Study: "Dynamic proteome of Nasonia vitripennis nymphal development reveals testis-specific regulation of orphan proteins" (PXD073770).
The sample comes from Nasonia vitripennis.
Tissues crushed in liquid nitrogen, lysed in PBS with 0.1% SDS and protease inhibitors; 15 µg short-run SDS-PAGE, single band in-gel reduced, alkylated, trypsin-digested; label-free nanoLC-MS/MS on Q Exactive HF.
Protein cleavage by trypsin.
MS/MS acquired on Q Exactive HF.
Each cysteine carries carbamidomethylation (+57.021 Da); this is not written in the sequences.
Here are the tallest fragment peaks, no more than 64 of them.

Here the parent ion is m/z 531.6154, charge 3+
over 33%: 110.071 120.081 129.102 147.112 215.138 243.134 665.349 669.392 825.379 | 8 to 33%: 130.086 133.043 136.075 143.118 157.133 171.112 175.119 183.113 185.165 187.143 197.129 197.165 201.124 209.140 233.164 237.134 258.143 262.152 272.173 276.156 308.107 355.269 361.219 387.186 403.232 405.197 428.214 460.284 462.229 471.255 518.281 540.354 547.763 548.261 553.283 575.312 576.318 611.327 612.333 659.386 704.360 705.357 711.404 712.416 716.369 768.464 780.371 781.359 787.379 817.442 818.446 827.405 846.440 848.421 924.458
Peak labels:
- y1 +K, 147.112
- y2 +E, 276.156
- y3 +E, 405.197
- y4 +I, 518.281
- y5 +F, 665.349
- y6 +C, 825.379
- b3 +KLI, 355.269
- b5 +GQ, 540.354
- b6 +E, 669.392
- b7 +V, 768.464
- y1-18, 129.102
- y1-17, 130.086
- y2-18, 258.143
- y3-18, 387.186
- internal IGQE, 428.214
- Imm-F, 120.081
- Imm-C(cam), 133.043
Best match: KLIGQEVCFIEEK
Assignment confidence: firm
Calculated mass: 1591.8280 Da; Matched intensity: 44%; Cleavages seen: 9 of 12; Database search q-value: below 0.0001; Observed mass: 1591.824 Da; Order not fixed by the main ion series: K1-I3, G4-Q5